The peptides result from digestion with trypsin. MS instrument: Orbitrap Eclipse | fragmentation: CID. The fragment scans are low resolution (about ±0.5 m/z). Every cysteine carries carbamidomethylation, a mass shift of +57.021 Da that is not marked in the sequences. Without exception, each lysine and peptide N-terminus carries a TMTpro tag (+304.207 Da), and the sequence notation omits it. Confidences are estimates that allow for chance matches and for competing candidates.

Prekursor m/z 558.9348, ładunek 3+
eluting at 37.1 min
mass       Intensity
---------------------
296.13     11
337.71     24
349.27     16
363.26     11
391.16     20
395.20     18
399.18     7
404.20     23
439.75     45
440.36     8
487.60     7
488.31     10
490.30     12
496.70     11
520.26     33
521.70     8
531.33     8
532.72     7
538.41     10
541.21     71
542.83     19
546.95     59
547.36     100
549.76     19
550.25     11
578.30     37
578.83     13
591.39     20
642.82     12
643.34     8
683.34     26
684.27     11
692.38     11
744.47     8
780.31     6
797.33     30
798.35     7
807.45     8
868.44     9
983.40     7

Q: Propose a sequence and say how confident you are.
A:
1. NATTDANYESER [0.99]

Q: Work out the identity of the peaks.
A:
439.75: b6(2+)
578.30: b8(2+)
520.26: y4
797.33: y6
683.34: y5
404.20: b5(2+)
391.16: y3
591.39: b3
542.83: y9(2+)
642.82: b9(2+)
490.30: b2
496.70: b7(2+)
692.38: b4
684.27: y5 iso1
296.13: b3(2+)
868.44: y7
807.45: b5
798.35: y6 iso1
983.40: y8
399.18: y6(2+)
780.31: y6-NH3

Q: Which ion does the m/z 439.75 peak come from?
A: You are looking at b6(2+) at m/z 439.75, which corresponds to the first 6 residues (NATTDA), charge 2+.

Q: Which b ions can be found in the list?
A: b2, b3, b4, b5, b6, b7, b8 and b9.

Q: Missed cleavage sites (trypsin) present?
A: Missed sites: 0.

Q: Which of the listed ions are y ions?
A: y3, y4, y5, y6, y7, y8 and y9.